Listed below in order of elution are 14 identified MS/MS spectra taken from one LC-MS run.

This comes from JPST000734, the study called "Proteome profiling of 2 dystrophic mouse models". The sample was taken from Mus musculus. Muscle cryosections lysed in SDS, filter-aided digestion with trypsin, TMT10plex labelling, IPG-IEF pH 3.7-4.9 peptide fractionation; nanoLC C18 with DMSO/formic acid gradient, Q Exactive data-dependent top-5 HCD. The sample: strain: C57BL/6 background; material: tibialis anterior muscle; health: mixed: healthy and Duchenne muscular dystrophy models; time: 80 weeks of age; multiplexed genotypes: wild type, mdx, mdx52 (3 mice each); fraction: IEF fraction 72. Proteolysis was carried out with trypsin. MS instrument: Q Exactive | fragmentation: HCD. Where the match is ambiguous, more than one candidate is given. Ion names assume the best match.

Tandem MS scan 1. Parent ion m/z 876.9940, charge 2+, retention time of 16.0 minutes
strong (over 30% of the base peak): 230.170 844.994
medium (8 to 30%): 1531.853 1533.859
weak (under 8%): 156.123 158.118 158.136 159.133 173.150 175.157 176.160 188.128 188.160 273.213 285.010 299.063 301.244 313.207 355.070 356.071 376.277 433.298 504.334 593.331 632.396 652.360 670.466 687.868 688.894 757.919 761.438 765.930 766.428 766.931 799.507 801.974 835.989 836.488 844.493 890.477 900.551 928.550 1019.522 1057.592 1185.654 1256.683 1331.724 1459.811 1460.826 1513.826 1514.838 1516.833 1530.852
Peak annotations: 844.994 [p-CH4SO 2+] | 230.170 [tag ion] | 433.298 [y2] | 376.277 [y1] | 761.438 [y5] | 632.396 [y4] | 799.507 [b3-CH4SO] | 504.334 [y3] | 1057.592 [b5-CH4SO] | 890.477 [y6] | 1256.683 [b7-CH4SO] | 928.550 [b4-CH4SO] | 670.466 [b2-CH4SO] | 1185.654 [b6-CH4SO] | 688.894 [y8 2+] | 1019.522 [y7]
Possible peptides: {"[TMT6plex]-M[Oxidation]K[TMT6plex]EEEQAGK[TMT6plex]": "90%"}
PTMs: a TMT 6/10/11-plex tag on the N-terminus, oxidation on M1, a TMT 6/10/11-plex tag on K2 and a TMT 6/10/11-plex tag on K9; Share of listed intensity explained: 60%; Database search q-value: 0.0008; Measured neutral mass: 1751.973 Da

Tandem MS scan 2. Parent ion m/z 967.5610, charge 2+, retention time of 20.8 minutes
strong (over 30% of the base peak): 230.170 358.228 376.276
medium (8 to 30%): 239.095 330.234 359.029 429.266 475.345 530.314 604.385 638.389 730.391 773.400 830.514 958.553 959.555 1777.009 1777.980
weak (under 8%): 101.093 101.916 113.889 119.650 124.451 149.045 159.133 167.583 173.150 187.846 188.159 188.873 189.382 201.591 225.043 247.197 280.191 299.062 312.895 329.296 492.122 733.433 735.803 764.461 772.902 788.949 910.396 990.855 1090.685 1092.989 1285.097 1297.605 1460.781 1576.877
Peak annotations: 230.170 [tag ion] | 358.228 [b1] | 376.276 [y1] | 429.266 [b2] | 475.345 [y2] | 730.391 [b9 2+] | 330.234 [a1] | 638.389 [y7 2+] | 604.385 [y3] | 773.400 [b5] | 958.553 [p-H2O 2+] | 530.314 [b3] | 1576.877 [y10] | 1090.685 [y5] | 733.433 [y4] | 788.949 [y10 2+]
Possible peptides: {"[TMT6plex]-QATENAK[TMT6plex]EEVK[TMT6plex]": "99%"}
PTMs: a TMT 6/10/11-plex tag on the N-terminus, a TMT 6/10/11-plex tag on K7 and a TMT 6/10/11-plex tag on K11; Share of listed intensity explained: 57%; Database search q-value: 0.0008; Measured neutral mass: 1933.107 Da

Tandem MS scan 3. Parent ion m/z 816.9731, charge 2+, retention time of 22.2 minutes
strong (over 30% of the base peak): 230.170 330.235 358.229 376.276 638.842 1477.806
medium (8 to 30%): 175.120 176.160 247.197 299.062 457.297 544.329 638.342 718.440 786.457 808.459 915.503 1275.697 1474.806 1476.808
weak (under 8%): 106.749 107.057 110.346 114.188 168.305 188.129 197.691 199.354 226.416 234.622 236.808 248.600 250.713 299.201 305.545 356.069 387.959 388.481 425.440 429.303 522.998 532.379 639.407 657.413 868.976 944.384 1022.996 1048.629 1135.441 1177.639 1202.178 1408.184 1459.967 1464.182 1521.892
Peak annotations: 230.170 [tag ion] | 358.229 [b1] | 376.276 [y1] | 330.235 [a1] | 718.440 [y4] | 808.459 [p-NH3 2+] | 457.297 [b2] | 786.457 [b5] | 544.329 [b3] | 915.503 [b6] | 532.379 [y2] | 429.303 [a2] | 639.407 [b4-H2O] | 657.413 [b4]
Possible peptides: {"[TMT6plex]-QVSIEEGERK[TMT6plex]": "99%"}
PTMs: a TMT 6/10/11-plex tag on the N-terminus and a TMT 6/10/11-plex tag on K10; Share of listed intensity explained: 51%; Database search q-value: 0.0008; Measured neutral mass: 1631.932 Da

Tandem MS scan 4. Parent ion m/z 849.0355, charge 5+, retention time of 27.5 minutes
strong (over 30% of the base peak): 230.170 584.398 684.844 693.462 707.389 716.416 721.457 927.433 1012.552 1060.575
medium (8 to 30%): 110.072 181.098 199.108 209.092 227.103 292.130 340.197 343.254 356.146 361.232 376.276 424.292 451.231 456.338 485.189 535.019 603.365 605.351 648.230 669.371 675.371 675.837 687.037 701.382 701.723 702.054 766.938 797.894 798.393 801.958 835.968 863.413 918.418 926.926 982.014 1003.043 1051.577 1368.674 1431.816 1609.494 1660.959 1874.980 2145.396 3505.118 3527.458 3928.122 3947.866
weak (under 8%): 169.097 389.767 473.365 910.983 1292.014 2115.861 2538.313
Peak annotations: 707.389 [y16 3+] | 684.844 [b10 2+] | 716.416 [y9 2+] | 721.457 [b4] | 584.398 [b3] | 230.170 [tag ion] | 1060.575 [y16 2+] | 693.462 [a4] | 227.103 [internal PE] | 485.189 [internal PEEE] | 110.072 [immonium H] | 766.938 [y10 2+] | 181.098 [internal PT-H2O] | 648.230 [internal PSTC[Carbamidomethyl]SD] | 356.146 [internal PEE] | 1368.674 [b10] | 456.338 [b2] | 1431.816 [y9] | 343.254 [b1] | 1051.577 [y16-H2O 2+] | 926.926 [b14 2+] | 361.232 [b4 2+] | 376.276 [y1] | 1003.043 [y15-H2O 2+] | 603.365 [y7 2+] | 451.231 [internal PPAGQ] | 199.108 [internal PT] | 798.393 [b12 2+ isotope] | 424.292 [y4 2+] | 918.418 [b14-NH3 2+] | 675.837 [b10-H2O 2+] | 209.092 [internal PE-H2O] | 797.894 [b12 2+] | 169.097 [internal AP]
Possible peptides: {"[TMT6plex]-LLQHPSTC[Carbamidomethyl]SDPEEEPTAPPAGQHTPETQEGGK[TMT6plex]K[TMT6plex]": "90%"}
PTMs: a TMT 6/10/11-plex tag on the N-terminus, carbamidomethylation on C8, a TMT 6/10/11-plex tag on K32 and a TMT 6/10/11-plex tag on K33; Share of listed intensity explained: 73%; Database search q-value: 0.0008; Measured neutral mass: 4240.141 Da

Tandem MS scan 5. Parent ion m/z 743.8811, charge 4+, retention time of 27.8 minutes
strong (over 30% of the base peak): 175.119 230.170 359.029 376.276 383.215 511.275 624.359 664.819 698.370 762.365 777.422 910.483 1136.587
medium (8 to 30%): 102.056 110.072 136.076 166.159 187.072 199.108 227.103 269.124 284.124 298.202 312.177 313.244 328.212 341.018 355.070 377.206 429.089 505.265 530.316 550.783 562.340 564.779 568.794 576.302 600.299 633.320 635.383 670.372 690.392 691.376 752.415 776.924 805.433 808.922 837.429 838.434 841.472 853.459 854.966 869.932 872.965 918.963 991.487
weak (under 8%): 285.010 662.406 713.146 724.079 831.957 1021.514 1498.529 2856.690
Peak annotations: 230.170 [tag ion] | 762.365 [b5] | 175.119 [y1] | 910.483 [y8] | 624.359 [y5] | 698.370 [b5-CH4SO] | 511.275 [y4] | 1136.587 [y10] | 383.215 [y3] | 110.072 [immonium H] | 568.794 [y10 2+] | 752.415 [y6] | 633.320 [b4] | 312.177 [y2] | 576.302 [b3] | 505.265 [b2] | 918.963 [b13 2+] | 284.124 [internal PEG] | 530.316 [internal K[TMT6plex]DG] | 377.206 [b1] | 102.056 [immonium E] | 853.459 [y7] | 1021.514 [y9-H2O]
Possible peptides: {"[TMT6plex]-M[Oxidation]QAGEIGEM[Oxidation]K[TMT6plex]DGVPEGTQLQAHR": "99%"}
PTMs: a TMT 6/10/11-plex tag on the N-terminus, oxidation on M1, oxidation on M9 and a TMT 6/10/11-plex tag on K10; Share of listed intensity explained: 47%; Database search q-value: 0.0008; Measured neutral mass: 2971.495 Da

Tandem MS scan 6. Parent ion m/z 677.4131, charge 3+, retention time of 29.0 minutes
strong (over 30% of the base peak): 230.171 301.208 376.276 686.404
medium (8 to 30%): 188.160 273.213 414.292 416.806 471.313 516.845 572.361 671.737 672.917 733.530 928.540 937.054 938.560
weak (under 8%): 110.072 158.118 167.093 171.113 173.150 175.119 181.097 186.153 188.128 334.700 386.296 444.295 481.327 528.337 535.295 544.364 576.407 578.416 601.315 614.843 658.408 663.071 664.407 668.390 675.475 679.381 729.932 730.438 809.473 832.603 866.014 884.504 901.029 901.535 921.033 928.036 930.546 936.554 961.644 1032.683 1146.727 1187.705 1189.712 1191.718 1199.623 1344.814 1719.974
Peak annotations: 230.171 [tag ion] | 686.404 [b5] | 301.208 [b1] | 376.276 [y1] | 672.917 [y8 2+] | 414.292 [b2] | 273.213 [a1] | 471.313 [b3] | 572.361 [b4] | 733.530 [y2] | 671.737 [p-NH3 3+] | 416.806 [y3 2+] | 516.845 [y5 2+] | 171.113 [internal LG] | 832.603 [y3] | 658.408 [a5] | 884.504 [b7] | 1032.683 [y5] | 386.296 [a2] | 1146.727 [y6] | 664.407 [y8-NH3 2+] | 1344.814 [y8] | 961.644 [y4] | 730.438 [y9 2+ isotope] | 544.364 [a4] | 668.390 [b5-H2O] | 481.327 [y4 2+] | 729.932 [y9 2+]
Possible peptides: {"[TMT6plex]-ALGTNPTNAEVK[TMT6plex]K[TMT6plex]": "99%"}
PTMs: a TMT 6/10/11-plex tag on the N-terminus, a TMT 6/10/11-plex tag on K12 and a TMT 6/10/11-plex tag on K13; Share of listed intensity explained: 71%; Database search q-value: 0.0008; Measured neutral mass: 2029.217 Da

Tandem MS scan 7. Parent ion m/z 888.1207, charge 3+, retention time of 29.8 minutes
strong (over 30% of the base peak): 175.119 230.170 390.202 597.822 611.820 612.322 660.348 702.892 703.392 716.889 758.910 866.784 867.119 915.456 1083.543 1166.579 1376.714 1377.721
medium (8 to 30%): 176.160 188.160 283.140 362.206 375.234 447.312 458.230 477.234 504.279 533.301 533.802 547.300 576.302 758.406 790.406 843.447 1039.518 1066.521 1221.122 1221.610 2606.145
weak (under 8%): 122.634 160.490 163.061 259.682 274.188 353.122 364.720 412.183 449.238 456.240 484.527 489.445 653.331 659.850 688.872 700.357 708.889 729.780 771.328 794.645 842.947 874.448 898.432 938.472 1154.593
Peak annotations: 612.322 [b6 2+ isotope] | 230.170 [tag ion] | 611.820 [b6 2+] | 1083.543 [y10] | 867.119 [p-CH4SO 3+ isotope] | 660.348 [b7 2+] | 716.889 [b8 2+] | 915.456 [y8] | 175.119 [y1] | 1166.579 [y11-CH4SO] | 1377.721 [y13-CH4SO isotope] | 390.202 [b1] | 866.784 [p-CH4SO 3+] | 1376.714 [y13-CH4SO] | 504.279 [y4] | 477.234 [b2] | 547.300 [b5 2+] | 375.234 [y3] | 1066.521 [y10-NH3] | 790.406 [b9 2+] | 458.230 [y8 2+] | 576.302 [b3] | 283.140 [internal PGQ] | 362.206 [a1] | 412.183 [internal PGQE] | 274.188 [y2] | 449.238 [a2] | 898.432 [y8-NH3] | 874.448 [b11 2+]
Possible peptides: {"[TMT6plex]-C[Carbamidomethyl]SVC[Carbamidomethyl]K[TMT6plex]EPIM[Oxidation]PAPGQEETVR": "99%"}
PTMs: a TMT 6/10/11-plex tag on the N-terminus, carbamidomethylation on C1, carbamidomethylation on C4, a TMT 6/10/11-plex tag on K5 and oxidation on M9; Share of listed intensity explained: 66%; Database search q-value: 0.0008; Measured neutral mass: 2661.340 Da

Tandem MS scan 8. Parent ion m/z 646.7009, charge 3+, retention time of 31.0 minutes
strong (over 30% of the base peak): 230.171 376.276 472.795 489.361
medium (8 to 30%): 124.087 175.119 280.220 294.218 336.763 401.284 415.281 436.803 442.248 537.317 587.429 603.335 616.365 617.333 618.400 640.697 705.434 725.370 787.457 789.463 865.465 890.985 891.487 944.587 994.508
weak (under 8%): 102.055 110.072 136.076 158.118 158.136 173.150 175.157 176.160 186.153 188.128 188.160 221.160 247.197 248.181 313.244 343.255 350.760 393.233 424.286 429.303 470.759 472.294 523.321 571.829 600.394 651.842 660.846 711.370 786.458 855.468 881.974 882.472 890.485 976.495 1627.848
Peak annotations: 230.171 [tag ion] | 472.795 [b4 2+] | 376.276 [y1] | 489.361 [y2] | 415.281 [b3 2+] | 725.370 [b8 2+] | 705.434 [y4] | 294.218 [b1 2+] | 587.429 [b1] | 537.317 [b5 2+] | 994.508 [y6] | 617.333 [b6 2+] | 944.587 [b4] | 618.400 [y3] | 640.697 [p-H2O 3+] | 865.465 [y5] | 660.846 [b7 2+] | 350.760 [b2 2+] | 600.394 [y3-H2O] | 102.055 [immonium E] | 651.842 [b7-H2O 2+] | 976.495 [y6-H2O]
Possible peptides: {"[TMT6plex]-K[TMT6plex]LEDEC[Carbamidomethyl]SELK[TMT6plex]": "99%"}
PTMs: a TMT 6/10/11-plex tag on the N-terminus, a TMT 6/10/11-plex tag on K1, carbamidomethylation on C6 and a TMT 6/10/11-plex tag on K10; Share of listed intensity explained: 60%; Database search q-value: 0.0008; Measured neutral mass: 1937.081 Da

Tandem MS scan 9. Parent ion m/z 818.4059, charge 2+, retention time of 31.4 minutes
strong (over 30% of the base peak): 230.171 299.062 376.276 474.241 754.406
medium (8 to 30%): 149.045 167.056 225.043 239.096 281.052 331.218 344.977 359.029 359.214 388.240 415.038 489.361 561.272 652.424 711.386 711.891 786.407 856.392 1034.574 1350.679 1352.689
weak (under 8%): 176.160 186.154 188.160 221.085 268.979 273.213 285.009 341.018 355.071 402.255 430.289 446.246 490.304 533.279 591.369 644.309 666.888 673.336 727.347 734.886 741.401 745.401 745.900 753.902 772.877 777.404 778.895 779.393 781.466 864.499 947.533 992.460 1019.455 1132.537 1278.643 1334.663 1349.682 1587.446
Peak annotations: 230.171 [tag ion] | 474.241 [b2] | 376.276 [y1] | 652.424 [y3] | 331.218 [a1] | 359.214 [b1] | 489.361 [y2] | 786.407 [p-CH4SO 2+] | 561.272 [b3] | 864.499 [y5-CH4SO] | 644.309 [b4-CH4SO] | 533.279 [a3] | 781.466 [y4] | 446.246 [a2]
Possible peptides: {"[TMT6plex]-EDSM[Oxidation]M[Oxidation]EYLK[TMT6plex]": "99%"}
PTMs: a TMT 6/10/11-plex tag on the N-terminus, oxidation on M4, oxidation on M5 and a TMT 6/10/11-plex tag on K9; Share of listed intensity explained: 37%; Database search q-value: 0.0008; Measured neutral mass: 1634.797 Da

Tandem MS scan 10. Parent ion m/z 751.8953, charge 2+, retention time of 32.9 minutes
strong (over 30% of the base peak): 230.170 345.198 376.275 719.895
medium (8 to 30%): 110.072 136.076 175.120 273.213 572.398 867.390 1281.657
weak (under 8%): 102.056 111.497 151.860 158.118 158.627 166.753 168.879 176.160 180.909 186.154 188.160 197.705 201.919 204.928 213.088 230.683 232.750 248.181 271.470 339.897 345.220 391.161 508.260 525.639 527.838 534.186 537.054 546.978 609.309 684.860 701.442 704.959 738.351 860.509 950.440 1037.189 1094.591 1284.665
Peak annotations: 230.170 [tag ion] | 719.895 [p-CH4SO 2+] | 376.275 [y1] | 345.198 [b1] | 136.076 [immonium Y] | 867.390 [b5] | 572.398 [y3-CH4SO] | 701.442 [y4-CH4SO] | 738.351 [b4] | 508.260 [b2] | 1094.591 [y7-CH4SO] | 609.309 [b3] | 102.056 [immonium E]
Possible peptides: {"[TMT6plex]-DYTEEM[Oxidation]LK[TMT6plex]": "99%"}
PTMs: a TMT 6/10/11-plex tag on the N-terminus, oxidation on M6 and a TMT 6/10/11-plex tag on K8; Share of listed intensity explained: 59%; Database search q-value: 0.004; Measured neutral mass: 1501.776 Da

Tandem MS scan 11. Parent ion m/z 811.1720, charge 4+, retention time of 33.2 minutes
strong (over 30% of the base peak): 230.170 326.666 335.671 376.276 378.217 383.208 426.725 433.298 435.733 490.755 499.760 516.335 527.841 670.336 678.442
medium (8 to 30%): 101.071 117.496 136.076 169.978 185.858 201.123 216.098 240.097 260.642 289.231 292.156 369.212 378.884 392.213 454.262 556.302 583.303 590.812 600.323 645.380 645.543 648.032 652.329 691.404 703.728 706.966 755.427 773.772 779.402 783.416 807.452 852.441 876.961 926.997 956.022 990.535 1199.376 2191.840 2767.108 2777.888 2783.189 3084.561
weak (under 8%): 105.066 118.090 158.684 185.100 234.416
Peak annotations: 230.170 [tag ion] | 326.666 [b4-H2O 2+] | 335.671 [b4 2+] | 426.725 [b6-H2O 2+] | 670.336 [b4] | 490.755 [b7-H2O 2+] | 499.760 [b7 2+] | 383.208 [b5-H2O 2+] | 433.298 [y2] | 516.335 [y3-CH4SO] | 435.733 [b6 2+] | 376.276 [y1] | 292.156 [b3 2+] | 216.098 [internal SQ] | 583.303 [b3] | 852.441 [b6-H2O] | 454.262 [b2] | 652.329 [b4-H2O] | 556.302 [b8 2+] | 645.380 [y4-CH4SO] | 783.416 [b5] | 136.076 [immonium Y] | 755.427 [a5] | 590.812 [b9-H2O 2+] | 392.213 [b5 2+] | 101.071 [immonium Q] | 201.123 [internal SI]
Possible peptides: {"[TMT6plex]-SHESISQLSQVEQSK[TMT6plex]DYQEM[Oxidation]GK[TMT6plex]": "90%"}
PTMs: a TMT 6/10/11-plex tag on the N-terminus, a TMT 6/10/11-plex tag on K15, oxidation on M20 and a TMT 6/10/11-plex tag on K22; Share of listed intensity explained: 62%; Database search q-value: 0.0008; Measured neutral mass: 3240.659 Da

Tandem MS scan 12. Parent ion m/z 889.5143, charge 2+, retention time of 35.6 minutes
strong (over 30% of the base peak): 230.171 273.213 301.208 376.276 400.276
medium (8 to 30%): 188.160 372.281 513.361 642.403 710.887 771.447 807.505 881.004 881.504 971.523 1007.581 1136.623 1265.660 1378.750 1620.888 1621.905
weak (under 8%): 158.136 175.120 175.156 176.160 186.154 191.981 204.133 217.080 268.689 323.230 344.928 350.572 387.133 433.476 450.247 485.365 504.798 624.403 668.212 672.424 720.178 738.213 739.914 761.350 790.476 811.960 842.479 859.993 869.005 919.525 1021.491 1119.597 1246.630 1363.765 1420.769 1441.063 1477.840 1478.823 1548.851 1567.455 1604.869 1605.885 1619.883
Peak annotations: 230.171 [tag ion] | 301.208 [b1] | 400.276 [b2] | 376.276 [y1] | 273.213 [a1] | 513.361 [b3] | 642.403 [b4] | 372.281 [a2] | 807.505 [y4] | 771.447 [b5] | 1378.750 [y9] | 1007.581 [y6] | 1136.623 [y7] | 971.523 [b7] | 1265.660 [y8] | 881.004 [p-NH3 2+] | 1246.630 [b9] | 1119.597 [y7-NH3] | 842.479 [b6] | 1477.840 [y10] | 790.476 [y4-NH3] | 919.525 [y5-NH3] | 485.365 [a3] | 624.403 [b4-H2O]
Possible peptides: {"[TMT6plex]-AVLEEAEFQRK[TMT6plex]": "99%"}
PTMs: a TMT 6/10/11-plex tag on the N-terminus and a TMT 6/10/11-plex tag on K11; Share of listed intensity explained: 71%; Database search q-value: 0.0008; Measured neutral mass: 1777.014 Da

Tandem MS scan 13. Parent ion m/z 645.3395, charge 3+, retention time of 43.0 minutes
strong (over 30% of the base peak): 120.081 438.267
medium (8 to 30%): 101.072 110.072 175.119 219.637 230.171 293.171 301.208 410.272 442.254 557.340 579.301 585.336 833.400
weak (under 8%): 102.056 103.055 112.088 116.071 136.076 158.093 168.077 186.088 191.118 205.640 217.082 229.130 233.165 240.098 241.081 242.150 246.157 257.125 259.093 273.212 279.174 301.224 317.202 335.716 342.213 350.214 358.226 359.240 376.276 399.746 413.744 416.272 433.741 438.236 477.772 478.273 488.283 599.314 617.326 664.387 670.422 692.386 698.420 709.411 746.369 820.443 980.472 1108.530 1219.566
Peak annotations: 120.081 [immonium F] | 438.267 [b2] | 585.336 [b3] | 230.171 [tag ion] | 175.119 [y1] | 301.208 [b1] | 293.171 [b3 2+] | 442.254 [b6 2+] | 410.272 [a2] | 219.637 [b2 2+] | 110.072 [immonium H] | 101.072 [immonium Q] | 557.340 [a3] | 833.400 [y7] | 617.326 [y5] | 698.420 [b4] | 413.744 [b5 2+] | 273.212 [a1] | 488.283 [y4] | 980.472 [y8] | 746.369 [y6] | 359.240 [y3] | 158.093 [y1-NH3] | 1108.530 [y10] | 433.741 [b6-NH3 2+] | 242.150 [internal LQ] | 186.088 [internal QG] | 229.130 [y2-NH3] | 102.056 [immonium E] | 217.082 [internal SE] | 257.125 [internal QGA] | 342.213 [y3-NH3] | 1219.566 [y11-NH3] | 670.422 [a4] | 246.157 [y2] | 259.093 [internal EE] | 112.088 [immonium R-NH3] | 599.314 [y5-H2O] | 478.273 [b7 2+ isotope] | 477.772 [b7 2+] | 241.081 [internal EE-H2O]
Possible peptides: {"[TMT6plex]-AHFLQGAFSEEELAR": "99%"}
PTMs: a TMT 6/10/11-plex tag on the N-terminus; Share of listed intensity explained: 82%; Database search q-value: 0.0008; Measured neutral mass: 1932.997 Da

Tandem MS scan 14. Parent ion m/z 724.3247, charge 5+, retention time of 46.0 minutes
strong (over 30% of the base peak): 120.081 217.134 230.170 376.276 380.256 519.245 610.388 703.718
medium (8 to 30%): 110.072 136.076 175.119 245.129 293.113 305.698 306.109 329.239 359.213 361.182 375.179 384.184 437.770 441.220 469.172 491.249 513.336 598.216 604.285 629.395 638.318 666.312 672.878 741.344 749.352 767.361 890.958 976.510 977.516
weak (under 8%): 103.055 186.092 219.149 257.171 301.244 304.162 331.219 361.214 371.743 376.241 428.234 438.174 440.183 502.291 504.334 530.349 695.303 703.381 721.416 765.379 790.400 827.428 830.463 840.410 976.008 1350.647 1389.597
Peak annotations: 120.081 [immonium F] | 230.170 [tag ion] | 519.245 [b2] | 666.312 [b3] | 359.213 [b1] | 110.072 [immonium H] | 767.361 [b4] | 604.285 [y4] | 175.119 [y1] | 136.076 [immonium Y] | 638.318 [a3] | 741.344 [y5] | 441.220 [y3] | 749.352 [b4-H2O] | 491.249 [a2] | 1389.597 [y10] | 1350.647 [b10-H2O] | 438.174 [internal HDGQ] | 840.410 [y6] | 695.303 [y10 2+] | 304.162 [y2] | 331.219 [a1]
Possible peptides: {"[TMT6plex]-EC[Carbamidomethyl]FTPFVNGSFFEHDGQPYC[Carbamidomethyl]EVHYHER": "90%"}
PTMs: a TMT 6/10/11-plex tag on the N-terminus, carbamidomethylation on C2 and carbamidomethylation on C20; Share of listed intensity explained: 40%; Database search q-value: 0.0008; Measured neutral mass: 3616.587 Da